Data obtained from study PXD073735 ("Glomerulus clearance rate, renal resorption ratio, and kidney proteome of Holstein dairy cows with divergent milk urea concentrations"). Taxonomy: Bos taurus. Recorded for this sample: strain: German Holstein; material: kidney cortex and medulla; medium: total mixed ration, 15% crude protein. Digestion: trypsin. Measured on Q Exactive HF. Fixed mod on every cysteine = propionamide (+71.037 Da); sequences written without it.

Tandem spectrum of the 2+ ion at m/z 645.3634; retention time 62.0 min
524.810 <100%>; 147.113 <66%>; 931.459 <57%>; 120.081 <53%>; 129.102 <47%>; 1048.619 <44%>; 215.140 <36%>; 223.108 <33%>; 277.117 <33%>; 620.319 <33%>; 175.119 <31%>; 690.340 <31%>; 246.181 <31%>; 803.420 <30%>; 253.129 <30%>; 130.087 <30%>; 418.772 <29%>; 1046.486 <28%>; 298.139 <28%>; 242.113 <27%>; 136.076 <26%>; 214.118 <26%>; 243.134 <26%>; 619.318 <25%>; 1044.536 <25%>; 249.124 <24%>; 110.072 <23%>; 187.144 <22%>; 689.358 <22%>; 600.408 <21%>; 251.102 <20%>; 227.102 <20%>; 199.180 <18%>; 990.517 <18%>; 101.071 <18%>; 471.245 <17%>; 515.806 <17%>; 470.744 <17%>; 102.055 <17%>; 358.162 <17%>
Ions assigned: y(1)+ 147.113, y(2)+ 246.181, y(5)+ 600.408, y(7)++ 418.772, y(9)+ 1048.619, y(9)++ 524.810, b(2)+ 242.113, b(8)+ 931.459, b(9)+ 1044.536, y(1)-H2O+ 129.102, y(1)-NH3+ 130.087, y(9)-H2O++ 515.806, a(2)+ 214.118, imm Q 101.071, imm H 110.072
Call: [Formyl]-NVPDHVLQLVK
Conf.: very likely
Monoisotopic mass: 1288.7139 Da
Error: -1.3 ppm
Explained intensity: 46%
Bond coverage: 6 of 10
Protein match: Dipeptidase 1 (DPEP1, Q3SZM7)
Precursor neutral mass: 1288.712 Da
Residues whose order the peaks leave open: N1-V2, P3-D4, H5-V6, L7-Q8